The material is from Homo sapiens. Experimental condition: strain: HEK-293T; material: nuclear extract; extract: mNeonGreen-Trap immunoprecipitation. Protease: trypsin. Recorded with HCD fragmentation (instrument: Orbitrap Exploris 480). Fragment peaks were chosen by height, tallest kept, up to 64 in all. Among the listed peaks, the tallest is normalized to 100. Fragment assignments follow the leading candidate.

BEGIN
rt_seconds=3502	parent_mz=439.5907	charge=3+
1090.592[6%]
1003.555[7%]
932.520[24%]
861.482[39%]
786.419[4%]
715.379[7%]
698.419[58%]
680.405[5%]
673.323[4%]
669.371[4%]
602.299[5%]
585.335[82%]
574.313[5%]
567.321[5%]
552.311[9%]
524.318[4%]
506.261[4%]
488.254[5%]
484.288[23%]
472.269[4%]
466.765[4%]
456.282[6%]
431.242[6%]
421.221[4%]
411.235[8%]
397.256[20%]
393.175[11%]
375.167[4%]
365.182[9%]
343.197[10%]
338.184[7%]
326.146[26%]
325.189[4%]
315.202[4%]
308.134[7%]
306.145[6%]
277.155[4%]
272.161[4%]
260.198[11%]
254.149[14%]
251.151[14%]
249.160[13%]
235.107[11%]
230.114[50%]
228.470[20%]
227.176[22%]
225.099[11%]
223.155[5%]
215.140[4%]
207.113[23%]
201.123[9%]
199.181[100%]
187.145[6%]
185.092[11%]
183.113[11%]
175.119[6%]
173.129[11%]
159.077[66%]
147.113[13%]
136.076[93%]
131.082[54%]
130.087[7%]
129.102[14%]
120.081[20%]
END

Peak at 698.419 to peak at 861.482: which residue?
Between the peaks lies a gap of 163.063, matching tyrosine (Y), for which the residue mass is 163.063.

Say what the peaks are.
199.181 (a2), 136.076 (imm(Y)), 585.335 (y5), 159.077 (SA internal), 698.419 (y6), 131.082 (SA-CO internal), 230.114 (SAA internal), 861.482 (y7), 326.146 (TSH internal), 932.520 (y8), 484.288 (y4), 207.113 (AY-CO internal), 227.176 (b2), 397.256 (y3), 251.151 (HL internal), 254.149 (LSA-H2O internal), 129.102 (y1-H2O), 147.113 (y1), 249.160 (YI-CO internal), 260.198 (y2), 225.099 (SH internal), 173.129 (LS-CO internal), 393.175 (SAAY internal), 183.113 (LS-H2O internal), 235.107 (AY internal), 343.197 (LSAA internal), 201.123 (LS internal), 308.134 (TSH-H2O internal), 130.087 (y1-NH3), 338.184 (SHL internal), 1003.555 (y9), 456.282 (b5), 187.145 (IT-CO internal), 1090.592 (y10), 306.145 (AAY internal), 431.242 (y7++), 223.155 (HL-CO internal), 680.405 (y6-H2O), 567.321 (y5-H2O), 466.765 (y8++), 272.161 (LSA internal), 277.155 (YI internal), 215.140 (IT internal)

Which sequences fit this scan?
LLSAAYITSHLK
Match confidence: high, 99%